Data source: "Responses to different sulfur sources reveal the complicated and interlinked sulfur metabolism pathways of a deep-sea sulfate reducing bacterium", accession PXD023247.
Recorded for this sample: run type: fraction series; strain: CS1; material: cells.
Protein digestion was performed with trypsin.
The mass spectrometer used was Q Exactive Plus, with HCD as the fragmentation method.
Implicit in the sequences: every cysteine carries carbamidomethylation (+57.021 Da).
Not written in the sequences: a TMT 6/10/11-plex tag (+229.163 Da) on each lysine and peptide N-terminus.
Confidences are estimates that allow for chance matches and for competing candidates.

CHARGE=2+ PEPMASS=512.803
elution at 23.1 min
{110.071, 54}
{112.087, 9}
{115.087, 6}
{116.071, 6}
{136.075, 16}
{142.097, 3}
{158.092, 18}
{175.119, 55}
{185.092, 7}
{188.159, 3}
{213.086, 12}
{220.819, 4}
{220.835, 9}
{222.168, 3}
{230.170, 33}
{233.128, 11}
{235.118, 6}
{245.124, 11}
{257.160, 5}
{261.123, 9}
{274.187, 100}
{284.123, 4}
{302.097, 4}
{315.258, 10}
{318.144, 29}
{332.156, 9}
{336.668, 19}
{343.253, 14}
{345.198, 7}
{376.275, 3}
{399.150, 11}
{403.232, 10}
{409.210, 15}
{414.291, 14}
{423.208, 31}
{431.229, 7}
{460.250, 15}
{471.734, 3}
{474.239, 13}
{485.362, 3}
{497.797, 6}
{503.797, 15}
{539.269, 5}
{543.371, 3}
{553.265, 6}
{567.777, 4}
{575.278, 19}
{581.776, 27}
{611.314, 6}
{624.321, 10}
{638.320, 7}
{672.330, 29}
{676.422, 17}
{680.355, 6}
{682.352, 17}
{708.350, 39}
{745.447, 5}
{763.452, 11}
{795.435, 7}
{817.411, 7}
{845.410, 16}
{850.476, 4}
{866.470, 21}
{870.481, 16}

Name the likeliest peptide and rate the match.
1) LAVYSSR (0.98)

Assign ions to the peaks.
* 175.12 = y1
* 230.17 = cleaved tag
* 158.09 = y1-NH3
* 682.35 = y6
* 676.42 = b4
* 136.08 = imm. Y
* 503.80 = precursor-H2O²⁺
* 343.25 = b1
* 414.29 = b2
* 245.12 = y2-NH3
* 763.45 = b5
* 315.26 = a1
* 332.16 = y3-NH3
* 112.09 = imm. R-NH3
* 611.31 = y5
* 745.45 = b5-H2O
* 485.36 = a3
Probable second peptide in the scan: DEPHHPYGLVPDADVR (4+), giving y2 274.19, y4 460.25, b2 474.24, y5 575.28, y6 672.33, b4 708.35, b5 845.41